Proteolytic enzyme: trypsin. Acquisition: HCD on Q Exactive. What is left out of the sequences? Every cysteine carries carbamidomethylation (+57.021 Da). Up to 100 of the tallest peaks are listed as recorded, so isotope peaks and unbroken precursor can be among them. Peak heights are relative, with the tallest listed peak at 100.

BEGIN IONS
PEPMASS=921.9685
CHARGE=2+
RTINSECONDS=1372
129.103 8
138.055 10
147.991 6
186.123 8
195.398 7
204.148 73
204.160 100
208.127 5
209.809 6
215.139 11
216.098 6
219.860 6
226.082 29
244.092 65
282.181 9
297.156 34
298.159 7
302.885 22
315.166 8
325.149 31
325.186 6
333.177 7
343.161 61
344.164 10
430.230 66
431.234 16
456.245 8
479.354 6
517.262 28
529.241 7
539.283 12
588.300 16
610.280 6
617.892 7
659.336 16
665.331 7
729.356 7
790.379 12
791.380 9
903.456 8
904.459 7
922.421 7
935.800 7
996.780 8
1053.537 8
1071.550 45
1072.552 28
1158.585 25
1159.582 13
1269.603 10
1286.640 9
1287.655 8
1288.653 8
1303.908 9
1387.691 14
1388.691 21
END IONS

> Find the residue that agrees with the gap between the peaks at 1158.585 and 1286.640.
gap=128.055; residue=glutamine (Q); residue mass=128.059

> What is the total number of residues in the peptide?
Peptide length = 18 residues.

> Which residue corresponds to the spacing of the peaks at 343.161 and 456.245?
With a residue mass of 113.084, leucine or isoleucine (L/I) matches the gap of 113.084.

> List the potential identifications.
ENVLTQSPAIMAASPGEK - 99%

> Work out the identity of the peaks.
129.103 y1-H2O
215.139 internal LT
216.098 a2
226.082 b2-H2O
244.092 b2
282.181 internal PAI
315.166 a3
325.149 b3-H2O
333.177 y3
343.161 b3
344.164 b3 isotope
430.230 y4
431.234 y4 isotope
456.245 b4
517.262 y5
539.283 b5-H2O
588.300 y6
659.336 y7
790.379 y8
791.380 y8 isotope
903.456 y9
904.459 y9 isotope
1071.550 y11
1072.552 y11 isotope
1158.585 y12
1159.582 y12 isotope
1269.603 y13-NH3
1286.640 y13
1287.655 y13 isotope
1288.653 y13 2nd isotope
1387.691 y14
1388.691 y14 isotope

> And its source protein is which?
Immunoglobulin kappa variable 4-81 (Igkv4-81, A0A0G2JEY5), residues 23 to 40.

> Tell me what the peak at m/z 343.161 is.
m/z 343.161 is b3: the first 3 residues (ENV), charge 1+.

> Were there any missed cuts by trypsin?
Count: 0.